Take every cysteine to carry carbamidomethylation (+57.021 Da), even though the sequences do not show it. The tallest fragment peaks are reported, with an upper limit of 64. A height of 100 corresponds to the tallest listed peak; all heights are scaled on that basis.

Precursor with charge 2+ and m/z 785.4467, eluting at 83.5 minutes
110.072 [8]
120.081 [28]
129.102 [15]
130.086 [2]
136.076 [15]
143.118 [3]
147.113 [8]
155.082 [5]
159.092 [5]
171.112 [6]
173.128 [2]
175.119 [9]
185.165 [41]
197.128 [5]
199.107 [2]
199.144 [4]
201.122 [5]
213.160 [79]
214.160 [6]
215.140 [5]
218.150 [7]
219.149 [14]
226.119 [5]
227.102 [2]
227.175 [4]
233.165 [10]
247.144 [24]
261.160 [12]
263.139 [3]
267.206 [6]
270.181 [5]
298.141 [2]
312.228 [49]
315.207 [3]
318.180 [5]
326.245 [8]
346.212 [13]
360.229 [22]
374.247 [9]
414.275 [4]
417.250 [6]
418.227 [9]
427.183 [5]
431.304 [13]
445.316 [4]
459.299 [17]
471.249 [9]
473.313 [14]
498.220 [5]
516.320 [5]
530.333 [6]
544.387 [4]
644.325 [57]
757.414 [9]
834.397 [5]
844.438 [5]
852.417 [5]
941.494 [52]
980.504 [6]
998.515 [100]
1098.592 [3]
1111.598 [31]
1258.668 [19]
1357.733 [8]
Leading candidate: LVVFLGPSLPEAEAK
Conf.: 0.99
Modifications: none; Formula: C74H120N16O21; Monoisotopic mass: 1568.8814 Da; Bond coverage: 11 of 14; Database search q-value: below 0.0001; Protein match: TfuA-like core domain-containing protein (MXAN_2398, Q1D9Q5); Measured neutral mass: 1568.879 Da; Residues whose order the peaks leave open: L1-V2, P10-E11, A12-E13
Ion assignments: y10 998.515, b2 213.160, y6 644.325, y9 941.494, b3 312.228, a2 185.165, y11 1111.598, Imm-F 120.081, int. VF 247.144, int. VFL 360.229, y12 1258.668, b4 459.299, y1-H2O 129.102, int. VF-CO 219.149, a4 431.304, int. VVF 346.212, int. FL 261.160, int. FL-CO 233.165, y7 757.414, y4 418.227, y9^2 471.249, y1 147.113, y13 1357.733, y2 218.150, y10-H2O 980.504, int. LG 171.112, int. VFLG 417.250, int. FLG 318.180, int. PEAE 427.183, y8 844.438, int. GP 155.082, int. PEAEA 498.220, y2-NH3 201.122, int. VV 199.144, int. LG-CO 143.118, int. PEA 298.141, y1-NH3 130.086, int. PE-CO 199.107, int. PE 227.102

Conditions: This one is from Myxococcus xanthus DK 1622. Conditions of this sample: strain: DK1622 derivative. The digestion used trypsin. Run on Q Exactive.